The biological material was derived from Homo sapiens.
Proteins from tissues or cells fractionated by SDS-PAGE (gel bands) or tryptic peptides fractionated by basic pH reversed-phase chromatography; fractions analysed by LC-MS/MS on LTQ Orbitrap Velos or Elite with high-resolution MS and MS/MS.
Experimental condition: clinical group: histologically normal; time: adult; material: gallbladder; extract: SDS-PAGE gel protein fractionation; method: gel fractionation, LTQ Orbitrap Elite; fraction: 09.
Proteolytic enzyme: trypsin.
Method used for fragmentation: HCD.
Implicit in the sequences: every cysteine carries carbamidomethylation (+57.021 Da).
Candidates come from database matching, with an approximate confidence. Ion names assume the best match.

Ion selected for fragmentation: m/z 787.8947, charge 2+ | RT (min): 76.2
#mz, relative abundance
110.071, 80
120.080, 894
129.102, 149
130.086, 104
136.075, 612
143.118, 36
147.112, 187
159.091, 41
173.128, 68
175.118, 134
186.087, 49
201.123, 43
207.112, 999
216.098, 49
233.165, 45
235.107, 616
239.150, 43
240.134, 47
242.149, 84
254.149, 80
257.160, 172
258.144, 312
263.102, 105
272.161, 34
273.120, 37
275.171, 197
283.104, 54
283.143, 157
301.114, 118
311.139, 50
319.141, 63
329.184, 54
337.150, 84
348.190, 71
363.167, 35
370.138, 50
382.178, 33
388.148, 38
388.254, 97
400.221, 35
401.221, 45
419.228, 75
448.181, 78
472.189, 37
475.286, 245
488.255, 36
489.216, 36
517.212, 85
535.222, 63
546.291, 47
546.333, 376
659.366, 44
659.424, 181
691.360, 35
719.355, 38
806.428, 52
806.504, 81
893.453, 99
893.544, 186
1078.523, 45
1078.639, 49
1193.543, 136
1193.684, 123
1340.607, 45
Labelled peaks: imm F (120.080), y1-H2O (129.102), y1-NH3 (130.086), imm Y (136.075), y1 (147.112), internal SI-CO (173.128), internal GQ (186.087), internal SI (201.123), a2 (207.112), internal QS (216.098), b2 (235.107), internal IQ (242.149), internal IAS-H2O (254.149), y2-H2O (257.160), y2-NH3 (258.144), internal FN(+0.98) (263.102), internal IAS (272.161), internal GQS (273.120), y2 (275.171), internal YF-CO (283.143), internal N(+0.98)GQ (301.114), internal YF (311.139), internal SIQ (329.184), internal SFI (348.190), internal QSF (363.167), b3 (382.178), internal N(+0.98)GQS (388.148), y3 (388.254), internal SFIA (419.228), internal FN(+0.98)GQ (448.181), y4 (475.286)
Putative peptide: AYFN(+0.98)GQSFIASIQK 0.85; AYFNGQ(+0.98)SFIASIQK 0.10
Too few site-determining ions to place the modification firmly.
PTMs: deamidation on N4 | Elemental formula: C73H107N17O22 | Calculated monoisotopic mass: 1573.7777 Da | Mass error: -1.8 ppm | Matched intensity: 70% | Bond coverage: 6 of 13 | Protein match: Laminin subunit alpha-4 (LAMA4, Q16363) | Location: 1237-1250 | Precursor neutral mass: 1573.775 Da | Stretches of unproven order: A1-Y2, N4-A10